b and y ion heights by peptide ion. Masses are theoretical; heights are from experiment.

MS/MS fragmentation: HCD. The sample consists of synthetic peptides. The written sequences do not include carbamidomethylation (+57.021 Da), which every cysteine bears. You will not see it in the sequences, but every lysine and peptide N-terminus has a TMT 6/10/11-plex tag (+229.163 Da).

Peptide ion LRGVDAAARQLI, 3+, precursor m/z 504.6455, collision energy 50
132.102 130 y1
245.186 40 y2
250.181 170 b2^2
278.692 100 b3^2
343.254 190 b1
385.740 999 b5^2
421.258 310 b6^2
456.777 350 b7^2
492.295 170 b8^2
499.355 20 b2
529.346 30 y4
556.377 10 b3
570.346 50 b9^2
600.383 70 y5
655.445 20 b4
671.420 80 y6
742.457 170 y7
770.472 140 b5
841.509 50 b6
857.484 50 y8
912.546 50 b7
983.584 40 b8
1013.574 30 y10

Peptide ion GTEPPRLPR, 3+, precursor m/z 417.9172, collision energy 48
175.119 889 y1
193.132 30 y3^2
271.182 80 y4^2
272.172 589 y2
287.192 639 b1
319.708 290 y5^2
368.235 699 y6^2
385.256 300 y3
388.239 999 b2
434.248 60 b6^2
517.282 579 b3
614.335 30 b4
638.410 40 y5
735.462 30 y6

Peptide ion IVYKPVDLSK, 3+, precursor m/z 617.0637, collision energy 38
343.254 559 b1
376.276 220 y1
442.323 340 b2
463.308 240 y2
481.826 649 b4^2
530.352 30 b5^2
576.392 779 y3
579.886 180 b6^2
605.386 190 b3
622.903 210 y7^2
637.400 999 b7^2
691.419 280 y4
693.942 80 b8^2
704.434 280 y8^2
737.458 70 b9^2
753.968 460 y9^2
790.487 60 y5
887.540 709 y6
962.644 50 b4

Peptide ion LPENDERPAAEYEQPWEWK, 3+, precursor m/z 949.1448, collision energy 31
343.254 839 b1
376.276 300 y1
440.307 10 b2
487.768 70 y5^2
542.285 170 b7^2
562.355 400 y2
569.350 70 b3
626.330 30 b9^2
661.849 20 b10^2
683.393 30 b4
691.398 180 y3
726.370 110 b11^2
798.419 589 b5
807.902 30 b12^2
872.423 210 b13^2
877.477 90 y4
881.936 10 y12^2
927.462 80 b6
936.452 280 b14^2
959.986 120 y13^2
974.530 420 y5
984.979 50 b15^2
1024.507 999 y14^2
1078.018 60 b16^2
1082.021 20 y15^2
1083.563 20 b7
1102.588 70 y6
1139.042 80 y16^2
1142.540 200 b17^2
1203.564 20 y17^2
1231.631 30 y7
1235.579 50 b18^2
1252.090 919 y18^2
1394.694 70 y8
1451.733 10 b11
1523.737 10 y9
1594.774 10 y10
1743.839 30 b13
1762.864 40 y12
1871.897 20 b14

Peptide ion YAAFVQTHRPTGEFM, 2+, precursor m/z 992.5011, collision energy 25
393.234 642 b1
464.271 589 b2
535.308 606 b3
652.359 624 b9^2
681.291 589 y6
682.376 410 b4
781.445 446 b5
796.388 143 y14^2
837.392 250 y7
844.441 999 b13^2
909.503 392 b6
917.976 803 b14^2
974.451 392 y8
1010.551 161 b7
1075.499 232 y9
1147.610 89 b8
1203.557 268 y10
1302.626 196 y11
1303.711 196 b9
1449.694 143 y12
1591.769 196 y14

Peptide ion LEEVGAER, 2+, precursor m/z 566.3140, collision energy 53
175.119 999 y1
304.162 60 y2
343.254 380 b1
375.199 50 y3
432.220 100 y4
472.297 679 b2
531.289 170 y5
601.339 729 b3
660.331 70 y6
700.408 110 b4
757.429 160 b5
789.374 30 y7

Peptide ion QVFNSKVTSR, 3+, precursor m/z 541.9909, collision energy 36
120.081 280 imm(F)
175.119 999 y1
358.229 609 b1
363.199 170 y3
453.782 150 y6^2
457.297 719 b2
462.267 110 y4
510.804 160 y7^2
581.853 979 b6^2
584.338 420 y8^2
604.366 300 b3
631.387 549 b7^2
633.872 969 y9^2
681.911 350 b8^2
718.409 240 b4
725.427 989 b9^2
805.441 210 b5
1020.600 160 y7
1167.668 250 y8
1266.737 160 y9

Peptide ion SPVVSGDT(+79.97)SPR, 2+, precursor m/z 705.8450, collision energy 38
175.119 240 y1
272.172 390 y2
317.202 999 b1
359.204 310 y3
513.323 240 b3
612.392 260 b4
699.424 130 b5
756.445 60 b6
871.472 310 b7
1094.488 30 y10

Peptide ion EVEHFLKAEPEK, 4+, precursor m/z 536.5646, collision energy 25
301.689 110 y3^2
362.695 160 b4^2
376.276 20 y1
436.229 90 b5^2
447.936 110 b7^3
471.615 100 b8^3
473.959 10 y8^3
492.771 50 b6^2
514.629 999 b9^3
519.645 30 y9^3
546.980 20 b10^3
580.358 80 y6^2
587.324 50 b3
602.371 390 y3
636.900 140 y7^2
710.434 80 y8^2
724.383 30 b4
731.414 20 y4
771.440 70 b9^2
802.451 20 y5

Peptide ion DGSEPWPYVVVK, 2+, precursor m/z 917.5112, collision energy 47
345.197 490 b1
376.276 629 y1
402.219 390 b2
475.344 480 y2
489.251 709 b3
574.413 230 y3
618.293 999 b4
673.481 110 y4
715.346 410 b5
901.425 280 b6
933.597 120 y6
1161.541 60 b8

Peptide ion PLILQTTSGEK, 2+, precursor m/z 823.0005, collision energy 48
327.223 110 b1
376.276 220 y1
440.307 999 b2
505.318 40 y2
553.391 360 b3
562.340 60 y3
649.372 60 y4
666.475 100 b4
750.419 40 y5
794.534 30 b5
851.467 30 y6
979.526 10 y7

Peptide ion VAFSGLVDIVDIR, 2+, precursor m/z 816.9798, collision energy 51
175.119 789 y1
288.203 999 y2
329.239 410 b1
400.276 290 b2
403.230 20 y3
547.344 120 b3
615.382 50 y5
634.376 110 b4
691.398 240 b5
804.482 70 b6
1018.577 40 b8

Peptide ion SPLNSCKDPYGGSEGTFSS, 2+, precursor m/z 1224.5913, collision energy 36
193.082 51 y2
317.202 999 b1
414.255 51 b2
527.339 231 b3
641.382 307 b4
728.414 154 b5
729.395 103 b9^2
810.926 256 b10^2
828.337 51 y9
839.437 179 b11^2
867.948 179 b12^2
888.445 179 b6
911.464 179 b13^2
975.985 282 b14^2
1004.496 231 b15^2
1055.020 307 b16^2
1088.453 205 y11
1128.554 103 b17^2
1172.070 77 b18^2
1245.703 103 b7
1360.729 794 b8
1620.846 51 b10

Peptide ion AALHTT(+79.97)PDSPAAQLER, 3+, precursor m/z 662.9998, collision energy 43
175.119 340 y1
301.207 200 b1
304.162 30 y2
311.697 180 b4^2
362.221 50 b5^2
372.244 749 b2
392.719 30 y7^2
417.246 50 y3
485.328 999 b3
545.304 40 y4
616.341 80 y5
622.387 140 b4
687.378 70 y6
784.431 210 y7
871.463 260 y8
986.490 60 y9
1083.543 90 y10